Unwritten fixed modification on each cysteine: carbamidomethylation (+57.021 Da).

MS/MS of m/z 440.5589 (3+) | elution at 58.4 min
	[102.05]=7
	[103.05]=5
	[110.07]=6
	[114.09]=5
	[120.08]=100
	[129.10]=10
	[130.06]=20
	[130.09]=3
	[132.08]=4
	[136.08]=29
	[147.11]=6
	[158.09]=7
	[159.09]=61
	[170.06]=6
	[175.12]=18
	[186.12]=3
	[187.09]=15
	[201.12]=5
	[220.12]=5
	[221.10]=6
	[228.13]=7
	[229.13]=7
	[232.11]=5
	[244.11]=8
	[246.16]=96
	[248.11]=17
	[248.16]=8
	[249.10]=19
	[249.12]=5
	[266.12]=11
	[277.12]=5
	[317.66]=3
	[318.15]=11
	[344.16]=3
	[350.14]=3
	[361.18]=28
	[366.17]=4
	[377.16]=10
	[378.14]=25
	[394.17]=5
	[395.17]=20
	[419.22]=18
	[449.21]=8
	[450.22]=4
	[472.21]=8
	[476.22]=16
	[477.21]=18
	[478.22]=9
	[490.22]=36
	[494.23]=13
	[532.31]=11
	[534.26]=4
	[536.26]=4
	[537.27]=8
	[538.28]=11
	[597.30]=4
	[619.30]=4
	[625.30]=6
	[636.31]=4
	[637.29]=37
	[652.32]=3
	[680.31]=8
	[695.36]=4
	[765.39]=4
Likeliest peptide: KYDAFYLGNTK [99%]
Calculated monoisotopic mass: 1318.6558 Da; Error: -0.7 ppm; Cleavages seen: 6 of 10; Protein: Exported N-acetylmuramic acid deacetylase (BATR1942_01595, A0ABN3Z9E0); Residues: 54-64; Precursor neutral mass: 1318.655 Da; Residues the ladder does not order: K1-A4, G8-N9
Fragment annotation: 147.11 is y1 | 248.16 is y2 | 419.22 is y4 | 532.31 is y5 | 695.36 is y6 | 478.22 is b4 | 625.30 is b5 | 129.10 is y1-H2O | 130.09 is y1-NH3 | 597.30 is a5 | 120.08 is imm F | 136.08 is imm Y
Apparently also in the isolation window: QHEVWFEDAR (3+), giving 175.12 is y1 | 246.16 is y2 | 266.12 is b2 | 361.18 is y3 | 395.17 is b3 | 490.22 is y4 | 494.23 is b4 | 637.29 is y5 | 680.31 is b5

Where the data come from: Sample: Bacillus atrophaeus ATCC 9372. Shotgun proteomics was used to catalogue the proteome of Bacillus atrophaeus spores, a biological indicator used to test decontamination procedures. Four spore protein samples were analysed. Sample conditions: strain: ATCC 9372; material: spores; extract: SDS-PAGE single band, trypsin digest. The protease here was trypsin. Acquisition was done on Q Exactive HF.